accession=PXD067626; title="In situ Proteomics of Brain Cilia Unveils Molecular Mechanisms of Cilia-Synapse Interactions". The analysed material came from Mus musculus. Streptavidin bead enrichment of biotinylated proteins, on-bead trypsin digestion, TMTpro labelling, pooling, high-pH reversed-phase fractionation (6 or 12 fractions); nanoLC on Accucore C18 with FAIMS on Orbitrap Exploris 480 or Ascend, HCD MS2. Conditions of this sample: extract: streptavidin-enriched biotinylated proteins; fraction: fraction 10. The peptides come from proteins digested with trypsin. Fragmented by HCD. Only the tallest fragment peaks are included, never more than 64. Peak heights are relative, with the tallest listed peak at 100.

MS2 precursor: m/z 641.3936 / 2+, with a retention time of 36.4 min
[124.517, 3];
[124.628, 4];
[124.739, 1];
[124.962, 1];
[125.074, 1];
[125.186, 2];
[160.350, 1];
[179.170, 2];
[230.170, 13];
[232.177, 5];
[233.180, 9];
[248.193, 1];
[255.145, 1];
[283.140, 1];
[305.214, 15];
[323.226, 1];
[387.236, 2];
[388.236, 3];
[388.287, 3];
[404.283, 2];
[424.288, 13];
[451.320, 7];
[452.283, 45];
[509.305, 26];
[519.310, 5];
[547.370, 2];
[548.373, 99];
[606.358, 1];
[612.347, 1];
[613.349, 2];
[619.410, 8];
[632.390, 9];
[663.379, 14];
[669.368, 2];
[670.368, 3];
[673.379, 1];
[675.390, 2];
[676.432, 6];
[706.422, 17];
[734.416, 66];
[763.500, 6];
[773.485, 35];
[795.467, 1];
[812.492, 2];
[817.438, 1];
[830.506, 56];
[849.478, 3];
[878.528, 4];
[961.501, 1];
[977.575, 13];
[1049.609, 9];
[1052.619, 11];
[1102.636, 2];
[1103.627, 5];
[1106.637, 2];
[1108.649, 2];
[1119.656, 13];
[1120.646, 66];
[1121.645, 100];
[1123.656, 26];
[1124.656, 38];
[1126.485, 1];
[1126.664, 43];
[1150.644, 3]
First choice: (+304.21)-FGPGAPK(+304.21)
Confidence: 0.90
Formula: C48[13C]14H98N10[15N]4O14 | Calculated monoisotopic mass: 1280.7738 Da | Bond coverage: 6 of 6 | Neutral mass: 1280.773 Da | Residues whose order the peaks leave open: none
Labelled peaks: y(1) at 451.320 | y(2) at 548.373 | y(3) at 619.410 | y(4) at 676.432 | y(5) at 773.485 | y(6) at 830.506 | b(1) at 452.283 | b(2) at 509.305 | b(3) at 606.358 | b(4) at 663.379 | b(5) at 734.416 | a(1) at 424.288 | a(5) at 706.422 | precursor-18^2 at 632.390 | internal GPGA at 283.140 | tag ion at 305.214